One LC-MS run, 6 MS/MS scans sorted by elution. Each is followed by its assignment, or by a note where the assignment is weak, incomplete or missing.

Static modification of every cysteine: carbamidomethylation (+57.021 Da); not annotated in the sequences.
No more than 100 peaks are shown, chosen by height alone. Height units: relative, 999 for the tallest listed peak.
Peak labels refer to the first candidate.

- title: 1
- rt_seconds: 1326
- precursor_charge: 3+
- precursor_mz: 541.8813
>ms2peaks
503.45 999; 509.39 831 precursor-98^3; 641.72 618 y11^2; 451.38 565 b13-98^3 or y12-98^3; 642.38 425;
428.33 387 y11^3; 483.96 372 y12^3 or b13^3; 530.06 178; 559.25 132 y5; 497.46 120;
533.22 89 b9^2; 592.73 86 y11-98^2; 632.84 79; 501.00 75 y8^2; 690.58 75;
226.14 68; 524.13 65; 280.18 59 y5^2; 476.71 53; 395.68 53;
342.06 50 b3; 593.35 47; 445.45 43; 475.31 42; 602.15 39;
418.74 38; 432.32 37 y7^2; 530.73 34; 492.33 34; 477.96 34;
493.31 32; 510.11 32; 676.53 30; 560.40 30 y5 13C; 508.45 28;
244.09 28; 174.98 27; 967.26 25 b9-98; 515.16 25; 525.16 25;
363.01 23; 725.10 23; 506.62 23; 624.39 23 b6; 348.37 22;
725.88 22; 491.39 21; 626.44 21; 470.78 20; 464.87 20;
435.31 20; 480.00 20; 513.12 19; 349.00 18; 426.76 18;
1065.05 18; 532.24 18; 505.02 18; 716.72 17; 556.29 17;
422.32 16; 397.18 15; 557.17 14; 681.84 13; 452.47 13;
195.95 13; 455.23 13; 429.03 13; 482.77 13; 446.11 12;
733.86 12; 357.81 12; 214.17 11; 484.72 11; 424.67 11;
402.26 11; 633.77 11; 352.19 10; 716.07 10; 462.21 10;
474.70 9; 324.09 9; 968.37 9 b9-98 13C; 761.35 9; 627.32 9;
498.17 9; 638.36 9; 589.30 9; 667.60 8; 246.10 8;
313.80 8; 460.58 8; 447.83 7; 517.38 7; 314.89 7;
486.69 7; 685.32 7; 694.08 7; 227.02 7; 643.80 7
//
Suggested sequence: SSS[Phospho]PGQHHS[Phospho]PLSSR
Est. probability: 0.55
Also possible: S[Phospho]SSPGQHHS[Phospho]PLSSR - 0.30; SS[Phospho]SPGQHHS[Phospho]PLSSR - 0.15
Observed mass: 1622.622 Da

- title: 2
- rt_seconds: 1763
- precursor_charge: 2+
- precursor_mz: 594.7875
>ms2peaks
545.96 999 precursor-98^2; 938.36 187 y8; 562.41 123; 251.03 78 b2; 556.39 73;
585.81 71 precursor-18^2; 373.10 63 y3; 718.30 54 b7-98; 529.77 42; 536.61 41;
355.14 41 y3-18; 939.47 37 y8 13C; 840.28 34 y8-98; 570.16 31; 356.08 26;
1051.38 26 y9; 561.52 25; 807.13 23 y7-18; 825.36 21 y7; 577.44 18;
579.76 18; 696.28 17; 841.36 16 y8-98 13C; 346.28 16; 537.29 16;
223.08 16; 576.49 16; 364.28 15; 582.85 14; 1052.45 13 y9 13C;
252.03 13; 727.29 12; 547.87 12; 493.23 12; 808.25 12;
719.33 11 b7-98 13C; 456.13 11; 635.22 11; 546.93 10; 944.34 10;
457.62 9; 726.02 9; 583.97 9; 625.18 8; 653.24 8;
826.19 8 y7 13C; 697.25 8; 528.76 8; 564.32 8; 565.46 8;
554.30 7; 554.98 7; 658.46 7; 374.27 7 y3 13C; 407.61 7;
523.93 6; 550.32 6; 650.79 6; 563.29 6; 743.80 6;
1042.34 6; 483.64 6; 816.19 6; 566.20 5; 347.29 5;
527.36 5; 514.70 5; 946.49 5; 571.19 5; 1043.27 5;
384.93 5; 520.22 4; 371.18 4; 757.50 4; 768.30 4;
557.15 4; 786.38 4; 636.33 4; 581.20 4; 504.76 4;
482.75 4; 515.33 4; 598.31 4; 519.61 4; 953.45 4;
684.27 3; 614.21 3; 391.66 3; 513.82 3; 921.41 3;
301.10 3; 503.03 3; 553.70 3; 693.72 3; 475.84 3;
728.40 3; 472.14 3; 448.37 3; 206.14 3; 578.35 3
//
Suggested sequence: HLLEAAT[Phospho]PEK
Est. probability: 0.99
Modified residues: phosphorylation on T7 | Observed mass: 1187.560 Da | Residues whose order the peaks leave open: E4-T7, P8-K10

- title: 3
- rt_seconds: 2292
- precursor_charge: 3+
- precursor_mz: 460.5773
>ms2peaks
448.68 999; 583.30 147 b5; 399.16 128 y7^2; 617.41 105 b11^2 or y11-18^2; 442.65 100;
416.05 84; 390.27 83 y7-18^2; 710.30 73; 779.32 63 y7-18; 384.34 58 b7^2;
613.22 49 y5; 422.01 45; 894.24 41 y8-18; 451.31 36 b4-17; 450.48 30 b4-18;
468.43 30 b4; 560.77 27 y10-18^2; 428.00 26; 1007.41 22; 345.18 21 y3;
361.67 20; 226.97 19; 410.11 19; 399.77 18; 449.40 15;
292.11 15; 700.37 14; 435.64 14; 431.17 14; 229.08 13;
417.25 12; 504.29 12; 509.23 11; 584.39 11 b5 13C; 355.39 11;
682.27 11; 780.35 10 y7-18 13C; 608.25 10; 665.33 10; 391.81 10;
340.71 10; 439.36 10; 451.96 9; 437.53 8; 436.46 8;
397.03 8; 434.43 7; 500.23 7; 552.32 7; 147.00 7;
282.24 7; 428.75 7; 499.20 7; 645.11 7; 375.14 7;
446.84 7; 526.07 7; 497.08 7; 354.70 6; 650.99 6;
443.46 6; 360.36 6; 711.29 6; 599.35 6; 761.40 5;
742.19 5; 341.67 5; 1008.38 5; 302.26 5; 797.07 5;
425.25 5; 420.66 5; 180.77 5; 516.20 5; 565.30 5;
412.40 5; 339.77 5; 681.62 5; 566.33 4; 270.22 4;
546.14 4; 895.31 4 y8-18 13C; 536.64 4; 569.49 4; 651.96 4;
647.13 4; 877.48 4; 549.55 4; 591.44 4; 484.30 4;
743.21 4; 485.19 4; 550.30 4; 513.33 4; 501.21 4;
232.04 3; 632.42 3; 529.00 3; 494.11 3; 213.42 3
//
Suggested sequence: KLLLDPSST[Phospho]PTK
Est. probability: 0.75
Also possible: KLLLDPSS[Phospho]TPTK - 0.20
Observed mass: 1378.710 Da

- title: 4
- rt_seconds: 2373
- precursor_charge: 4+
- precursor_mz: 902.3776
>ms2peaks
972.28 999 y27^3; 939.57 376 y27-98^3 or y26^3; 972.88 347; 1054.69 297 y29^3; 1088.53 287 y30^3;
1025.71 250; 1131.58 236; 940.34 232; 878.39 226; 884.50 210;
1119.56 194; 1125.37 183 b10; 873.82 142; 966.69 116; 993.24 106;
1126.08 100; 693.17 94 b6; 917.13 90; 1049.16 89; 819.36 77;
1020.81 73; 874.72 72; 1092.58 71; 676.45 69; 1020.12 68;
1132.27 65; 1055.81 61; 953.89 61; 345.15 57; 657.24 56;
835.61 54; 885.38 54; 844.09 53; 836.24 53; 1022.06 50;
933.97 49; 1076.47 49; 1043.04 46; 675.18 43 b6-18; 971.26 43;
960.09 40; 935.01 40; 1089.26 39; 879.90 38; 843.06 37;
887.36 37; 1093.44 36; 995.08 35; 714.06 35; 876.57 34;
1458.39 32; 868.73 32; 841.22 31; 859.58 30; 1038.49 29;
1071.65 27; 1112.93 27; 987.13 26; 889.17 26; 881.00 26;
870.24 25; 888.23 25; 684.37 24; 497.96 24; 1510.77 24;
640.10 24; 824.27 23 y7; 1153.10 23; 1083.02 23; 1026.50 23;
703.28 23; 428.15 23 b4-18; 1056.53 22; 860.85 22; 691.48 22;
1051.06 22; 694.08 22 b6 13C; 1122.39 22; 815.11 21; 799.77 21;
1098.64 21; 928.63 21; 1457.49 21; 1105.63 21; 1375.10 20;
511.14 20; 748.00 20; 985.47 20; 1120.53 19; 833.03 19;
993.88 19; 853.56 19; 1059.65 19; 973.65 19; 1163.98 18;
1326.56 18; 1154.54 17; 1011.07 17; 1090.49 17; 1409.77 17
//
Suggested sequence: SQETSCPS[Phospho]PASSVASHETPKEGADDFGEFQSEK
Est. probability: 0.45
Also possible: SQETSCPSPASS[Phospho]VASHETPKEGADDFGEFQSEK - 0.15; SQETSCPSPASSVASHET[Phospho]PKEGADDFGEFQSEK - 0.10; SQETSCPSPASSVAS[Phospho]HETPKEGADDFGEFQSEK - 0.05
Observed mass: 3605.481 Da

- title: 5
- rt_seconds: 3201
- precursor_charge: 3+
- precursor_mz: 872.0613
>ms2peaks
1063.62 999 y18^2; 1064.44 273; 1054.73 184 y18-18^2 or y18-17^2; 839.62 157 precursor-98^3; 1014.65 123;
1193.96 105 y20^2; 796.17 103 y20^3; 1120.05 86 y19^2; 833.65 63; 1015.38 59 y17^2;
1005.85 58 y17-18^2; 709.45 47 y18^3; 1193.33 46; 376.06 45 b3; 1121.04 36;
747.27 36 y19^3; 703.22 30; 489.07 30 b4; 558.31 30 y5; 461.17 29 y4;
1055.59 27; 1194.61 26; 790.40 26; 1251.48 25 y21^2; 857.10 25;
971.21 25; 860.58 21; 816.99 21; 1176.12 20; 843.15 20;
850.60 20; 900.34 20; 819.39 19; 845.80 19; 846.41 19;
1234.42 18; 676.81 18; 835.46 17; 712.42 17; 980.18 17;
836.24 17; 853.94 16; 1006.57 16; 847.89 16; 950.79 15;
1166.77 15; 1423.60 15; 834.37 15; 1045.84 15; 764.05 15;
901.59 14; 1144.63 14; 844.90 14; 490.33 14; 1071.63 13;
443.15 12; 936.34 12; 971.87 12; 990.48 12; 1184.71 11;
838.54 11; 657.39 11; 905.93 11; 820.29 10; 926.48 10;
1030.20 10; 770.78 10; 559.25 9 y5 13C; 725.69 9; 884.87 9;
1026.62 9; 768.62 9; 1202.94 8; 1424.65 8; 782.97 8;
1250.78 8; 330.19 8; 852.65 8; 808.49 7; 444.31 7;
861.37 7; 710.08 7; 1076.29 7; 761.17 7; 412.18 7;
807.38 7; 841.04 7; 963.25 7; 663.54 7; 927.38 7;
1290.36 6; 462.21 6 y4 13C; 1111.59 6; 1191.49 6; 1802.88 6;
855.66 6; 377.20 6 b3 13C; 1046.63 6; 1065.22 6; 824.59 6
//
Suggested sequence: LDFLPEMMVDHCSLNSS[Phospho]PVSKK
Est. probability: 0.50
Also possible: LDFLPEMMVDHCSLNS[Phospho]SPVSKK - 0.25; LDFLPEMMVDHCS[Phospho]LNSSPVSKK - 0.20
Observed mass: 2613.162 Da

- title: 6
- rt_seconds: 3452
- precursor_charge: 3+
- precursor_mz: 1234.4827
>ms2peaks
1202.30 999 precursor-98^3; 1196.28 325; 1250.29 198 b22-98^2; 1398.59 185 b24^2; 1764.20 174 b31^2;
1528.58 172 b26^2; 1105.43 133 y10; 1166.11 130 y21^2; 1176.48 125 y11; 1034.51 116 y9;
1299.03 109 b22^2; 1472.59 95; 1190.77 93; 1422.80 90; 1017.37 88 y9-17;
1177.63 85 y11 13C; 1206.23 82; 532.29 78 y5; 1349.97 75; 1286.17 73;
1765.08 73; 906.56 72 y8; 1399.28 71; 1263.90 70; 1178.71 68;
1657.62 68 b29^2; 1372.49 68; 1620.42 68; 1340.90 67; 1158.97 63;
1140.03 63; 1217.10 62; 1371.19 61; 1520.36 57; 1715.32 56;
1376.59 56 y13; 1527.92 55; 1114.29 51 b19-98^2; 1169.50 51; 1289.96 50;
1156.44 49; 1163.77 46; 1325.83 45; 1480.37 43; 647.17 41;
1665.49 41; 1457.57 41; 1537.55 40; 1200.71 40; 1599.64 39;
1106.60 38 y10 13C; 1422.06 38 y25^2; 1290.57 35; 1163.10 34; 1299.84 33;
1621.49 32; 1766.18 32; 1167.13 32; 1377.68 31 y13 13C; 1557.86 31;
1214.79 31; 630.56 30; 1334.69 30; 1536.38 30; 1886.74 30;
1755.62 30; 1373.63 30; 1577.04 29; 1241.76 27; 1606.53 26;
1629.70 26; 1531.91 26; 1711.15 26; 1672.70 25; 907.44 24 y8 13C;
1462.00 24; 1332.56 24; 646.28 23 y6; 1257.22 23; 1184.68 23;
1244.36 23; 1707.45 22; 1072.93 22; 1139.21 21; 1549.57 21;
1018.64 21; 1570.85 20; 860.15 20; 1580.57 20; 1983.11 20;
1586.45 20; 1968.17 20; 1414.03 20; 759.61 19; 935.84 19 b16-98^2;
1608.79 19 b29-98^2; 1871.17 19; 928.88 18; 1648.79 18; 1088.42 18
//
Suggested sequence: VREDDEDS[Phospho]DDDGS[Phospho]DEEIDESLAAQFLNSGNVR
Est. probability: 0.95
Modified residues: phosphorylation on S8 and phosphorylation on S13 | Observed mass: 3700.426 Da | Residues whose order the peaks leave open: V1-D7, S8-D11, G12-E19, S20-L21, F25-L26, S28-G29, N30-V31

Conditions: The analysed material came from Mus musculus. Digestion was done with trypsin. Note that the data were acquired on LTQ Orbitrap with CID fragmentation. MS2 resolution: low (0.5 m/z tolerance).